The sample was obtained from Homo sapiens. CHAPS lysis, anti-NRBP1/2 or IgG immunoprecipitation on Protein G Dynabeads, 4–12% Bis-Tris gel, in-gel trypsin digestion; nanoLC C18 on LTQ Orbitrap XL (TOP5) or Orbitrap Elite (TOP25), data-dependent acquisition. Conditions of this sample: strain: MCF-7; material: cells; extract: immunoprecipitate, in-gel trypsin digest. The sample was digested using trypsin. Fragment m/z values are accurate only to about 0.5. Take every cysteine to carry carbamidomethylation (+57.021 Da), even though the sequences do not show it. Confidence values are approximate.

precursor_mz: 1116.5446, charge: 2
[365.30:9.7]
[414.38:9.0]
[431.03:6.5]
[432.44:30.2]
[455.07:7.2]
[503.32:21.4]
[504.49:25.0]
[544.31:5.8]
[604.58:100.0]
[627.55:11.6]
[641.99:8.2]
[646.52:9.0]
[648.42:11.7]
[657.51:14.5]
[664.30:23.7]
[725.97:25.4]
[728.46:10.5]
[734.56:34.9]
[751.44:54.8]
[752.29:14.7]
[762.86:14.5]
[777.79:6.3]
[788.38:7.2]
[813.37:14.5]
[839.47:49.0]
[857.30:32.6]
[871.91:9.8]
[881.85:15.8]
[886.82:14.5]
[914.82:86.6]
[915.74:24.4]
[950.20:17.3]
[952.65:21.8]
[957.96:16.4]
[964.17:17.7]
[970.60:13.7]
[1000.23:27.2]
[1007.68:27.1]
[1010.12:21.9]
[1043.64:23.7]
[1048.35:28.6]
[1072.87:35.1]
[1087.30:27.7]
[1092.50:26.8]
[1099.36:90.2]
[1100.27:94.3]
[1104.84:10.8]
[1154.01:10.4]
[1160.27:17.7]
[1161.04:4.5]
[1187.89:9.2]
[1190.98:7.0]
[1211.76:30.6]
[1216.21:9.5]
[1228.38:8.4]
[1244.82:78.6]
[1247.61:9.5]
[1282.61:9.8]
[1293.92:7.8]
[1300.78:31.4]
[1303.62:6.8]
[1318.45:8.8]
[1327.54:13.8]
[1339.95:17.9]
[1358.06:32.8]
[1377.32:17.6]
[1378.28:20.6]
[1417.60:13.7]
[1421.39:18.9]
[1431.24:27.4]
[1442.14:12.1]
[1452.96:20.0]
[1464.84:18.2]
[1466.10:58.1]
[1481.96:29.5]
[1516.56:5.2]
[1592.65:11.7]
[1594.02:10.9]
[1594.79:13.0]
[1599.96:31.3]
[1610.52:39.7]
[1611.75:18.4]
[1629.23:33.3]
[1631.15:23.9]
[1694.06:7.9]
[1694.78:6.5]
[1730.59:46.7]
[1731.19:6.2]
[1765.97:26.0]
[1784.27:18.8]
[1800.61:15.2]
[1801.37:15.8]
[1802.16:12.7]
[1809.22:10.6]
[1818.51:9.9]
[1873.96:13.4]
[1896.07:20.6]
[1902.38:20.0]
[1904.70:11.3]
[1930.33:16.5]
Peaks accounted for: none
ID: unidentified
Measured neutral mass: 2231.075 Da